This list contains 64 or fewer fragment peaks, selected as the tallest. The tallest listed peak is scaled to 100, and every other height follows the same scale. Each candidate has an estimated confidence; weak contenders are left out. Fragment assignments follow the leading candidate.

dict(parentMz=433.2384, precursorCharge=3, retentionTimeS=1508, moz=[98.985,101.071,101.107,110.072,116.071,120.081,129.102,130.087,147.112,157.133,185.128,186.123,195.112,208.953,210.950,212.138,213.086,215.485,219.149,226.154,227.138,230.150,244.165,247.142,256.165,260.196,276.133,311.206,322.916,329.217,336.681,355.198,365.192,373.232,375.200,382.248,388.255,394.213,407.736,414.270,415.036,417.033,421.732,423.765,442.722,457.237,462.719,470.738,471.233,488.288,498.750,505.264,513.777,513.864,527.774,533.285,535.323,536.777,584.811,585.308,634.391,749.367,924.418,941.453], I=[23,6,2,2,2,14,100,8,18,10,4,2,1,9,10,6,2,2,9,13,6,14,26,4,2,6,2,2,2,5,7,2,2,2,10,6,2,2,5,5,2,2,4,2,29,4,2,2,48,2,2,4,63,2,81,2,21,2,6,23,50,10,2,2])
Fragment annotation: {"147.112": "y1", "244.165": "y2", "414.270": "y4", "213.086": "b2", "336.681": "b5²⁺", "442.722": "b7²⁺", "941.453": "b8", "471.233": "b8²⁺", "527.774": "b9²⁺", "129.102": "y1-H2O", "130.087": "y1-NH3", "226.154": "y2-H2O", "227.138": "y2-NH3", "462.719": "b8-NH3²⁺", "101.107": "imm K", "120.081": "imm F"}
Candidate: PDRFRPDGLPK - firm
PTMs: none | Molecular formula: C58H92N18O16 | Theoretical neutral mass: 1296.6939 Da | Error: -0.4 ppm | Share of listed intensity explained: 50% | Cleavages seen: 6 of 10 | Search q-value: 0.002 | Protein's organism: Homo sapiens | Cleavage: one end was not made by the enzyme

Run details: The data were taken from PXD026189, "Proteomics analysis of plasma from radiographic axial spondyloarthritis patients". Sample species: Homo sapiens. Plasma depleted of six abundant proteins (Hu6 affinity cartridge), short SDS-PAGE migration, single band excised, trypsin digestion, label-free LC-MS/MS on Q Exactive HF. Conditions of this sample: material: depleted plasma; time: baseline; treatment: none (pre-treatment); clinical group: axial spondyloarthritis, non-responder. Enzyme used for proteolysis: trypsin. The mass spectrometer used for acquisition was Q Exactive HF.